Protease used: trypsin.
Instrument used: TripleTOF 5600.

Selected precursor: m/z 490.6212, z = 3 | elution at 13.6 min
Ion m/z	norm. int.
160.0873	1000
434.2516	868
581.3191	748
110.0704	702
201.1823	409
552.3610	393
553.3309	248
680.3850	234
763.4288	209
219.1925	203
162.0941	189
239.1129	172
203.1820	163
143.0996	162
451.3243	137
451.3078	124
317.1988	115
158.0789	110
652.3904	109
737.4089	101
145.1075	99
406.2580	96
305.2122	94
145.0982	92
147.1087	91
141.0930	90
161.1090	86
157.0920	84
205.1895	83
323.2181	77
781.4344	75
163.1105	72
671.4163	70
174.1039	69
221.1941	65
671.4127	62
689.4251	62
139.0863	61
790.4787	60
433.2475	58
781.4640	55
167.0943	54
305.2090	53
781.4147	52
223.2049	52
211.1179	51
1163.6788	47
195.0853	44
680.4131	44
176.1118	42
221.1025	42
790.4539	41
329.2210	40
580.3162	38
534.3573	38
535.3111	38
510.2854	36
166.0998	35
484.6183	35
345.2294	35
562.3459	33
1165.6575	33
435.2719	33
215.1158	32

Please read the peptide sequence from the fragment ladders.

Precursor neutral mass is 1468.842 Da (m/z 490.6212, charge state 3+).

From a start of water plus a proton (19.018), the y ions read from the C-terminal end:
y1 451.3243: +432.3065 = K(+304.21)
y2 552.3610: +101.0367 = T
y3 689.4251: +137.0641 = H
y4 790.4787: +101.0536 = T
Beyond the last y ion, up to the whole peptide (MH+): 679.37 = a gap that this step does not resolve

Take a proton (1.007) as the start and read the b series from the N-terminus:
b1 434.2516: +433.2443 = E with the terminal +304.21
b2 581.3191: +147.0675 = F
b3 680.3850: +99.0659 = V
b4 781.4344: +101.0494 = T
Interval from the last b ion to the full peptide (MH+ less H2O): 670.40 = a gap that this step does not resolve

Spectrum assigned to [iTRAQ8plex]-EFVTHTK[iTRAQ8plex] (calc. 1468.850 Da).

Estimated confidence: very high, 99%
Labelled peaks: 110.07 [immonium H]; 211.12 [int. TH-CO]; 221.10 [int. TH-H2O]; 239.11 [int. TH]; 305.21 [tag ion]; 406.26 [a1]; 434.25 [b1]; 451.32 [y1]; 484.62 [p-H2O^3]; 510.29 [b6^2]; 534.36 [y2-H2O]; 552.36 [y2]; 553.33 [a2]; 581.32 [b2]; 652.39 [a3]; 671.41 [y3-H2O]; 680.39 [b3]; 689.43 [y3]; 763.43 [b4-H2O]; 781.43 [b4]; 790.48 [y4]